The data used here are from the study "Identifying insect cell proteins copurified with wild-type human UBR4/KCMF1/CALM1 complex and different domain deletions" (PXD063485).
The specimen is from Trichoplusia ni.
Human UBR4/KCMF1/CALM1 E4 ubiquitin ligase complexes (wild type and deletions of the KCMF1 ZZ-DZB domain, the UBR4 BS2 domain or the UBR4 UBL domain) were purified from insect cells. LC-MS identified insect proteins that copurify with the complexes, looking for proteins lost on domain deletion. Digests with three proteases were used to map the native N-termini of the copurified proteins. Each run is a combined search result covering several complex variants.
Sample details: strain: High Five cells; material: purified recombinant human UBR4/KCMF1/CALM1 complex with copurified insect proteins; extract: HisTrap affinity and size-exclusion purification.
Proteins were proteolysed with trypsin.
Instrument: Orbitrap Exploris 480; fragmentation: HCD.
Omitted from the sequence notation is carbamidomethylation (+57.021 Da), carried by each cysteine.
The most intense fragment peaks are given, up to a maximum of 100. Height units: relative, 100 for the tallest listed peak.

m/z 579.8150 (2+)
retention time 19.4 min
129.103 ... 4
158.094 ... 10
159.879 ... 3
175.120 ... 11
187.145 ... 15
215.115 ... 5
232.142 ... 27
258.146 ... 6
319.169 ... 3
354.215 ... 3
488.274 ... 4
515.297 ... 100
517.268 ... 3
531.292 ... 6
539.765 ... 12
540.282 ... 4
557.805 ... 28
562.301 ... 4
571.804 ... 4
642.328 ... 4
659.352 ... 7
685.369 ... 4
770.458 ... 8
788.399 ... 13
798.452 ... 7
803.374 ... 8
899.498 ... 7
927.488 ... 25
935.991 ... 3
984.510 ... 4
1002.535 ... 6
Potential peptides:
1) TLREQGIEGR, secure, 99%
Modifications: none
Formula: C47H83N17O17
Calculated mass: 1157.6153 Da
Error: +0.1 ppm
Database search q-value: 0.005
Protein match: Talin-1 isoform X1 (LOC113499982, A0A7E5W6Y1)
Residues: 188-197
Protein's organism: Trichoplusia ni
Order taken from the database: T1-R3
Identified fragments: 158.094: y1-17 | 175.120: y1 | 187.145: a2 | 215.115: y2-17 | 232.142: y2 | 354.215: b3-17 | 531.292: y5 | 642.328: y6-17 | 659.352: y6 | 685.369: b6 | 770.458: a7 | 788.399: y7 | 798.452: b7 | 899.498: a8 | 927.488: b8 | 984.510: b9